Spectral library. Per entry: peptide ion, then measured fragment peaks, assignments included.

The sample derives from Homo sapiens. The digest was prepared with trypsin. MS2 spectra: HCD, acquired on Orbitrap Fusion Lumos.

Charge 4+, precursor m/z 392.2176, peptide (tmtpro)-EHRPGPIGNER
441.249/100 (b5^2+)
475.226/42 (y4)
178.407/24
427.252/22
364.212/15 (b3^2+)
175.119/14 (y1)
294.502/12 (b5^3+)
434.257/11 (b1)
317.521/8
588.310/7 (y5)
355.699/6 (b3-NH3^2+)
458.199/6 (y4-NH3)
440.748/6
418.204/5 (y3)
448.241/5 (internal-HRPG)
304.161/5 (y2)
432.736/4 (b5-NH3^2+)
285.170/4
110.071/4 (imm H)
343.201/4
158.092/3 (y1-NH3)
287.135/3 (y2-NH3)
305.214/3 (intact tag)
269.124/3
306.159/3
401.178/3 (y3-NH3)
412.738/3 (b4^2+)
423.162/3
243.144/3 (b3^3+)
172.072/3 (internal-GN)
720.356/3
112.087/3 (imm R-NH3)
572.347/3
726.372/2
725.367/2
532.319/2
284.087/2
178.413/2
116.071/2
489.776/2 (b6^2+)
Posterior probability: 99%

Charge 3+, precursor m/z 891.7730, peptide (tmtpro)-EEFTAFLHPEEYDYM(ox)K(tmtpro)
178.408/100
1029.521/32 (b6)
778.445/26
1142.604/25 (b7)
882.452/23 (b5)
110.071/20 (imm H)
1330.647/20 (y8-CH4SO)
451.320/14 (y1)
665.361/13
1394.645/9 (y8)
863.535/7
120.081/7 (imm F)
432.724/7
677.416/7
1279.661/6 (b8)
761.419/6 (y3)
811.416/6 (b4)
1001.526/6 (a6)
548.373/6
697.420/6 (y3-CH4SO)
640.336/6 (b8^2+)
323.225/6
750.451/6
870.439/5 (prec-CH4SO^3+)
204.086/5
230.170/5
789.927/5
534.357/5 (y2-CH4SO)
580.362/5
227.102/5
136.076/4 (imm Y)
957.526/4
183.149/4
846.525/4
710.368/4 (b3)
305.214/4 (intact tag)
975.510/4 (y5-CH4SO)
764.441/4
1821.814/4
634.235/4 (internal-PEEYD)
Posterior probability: 99%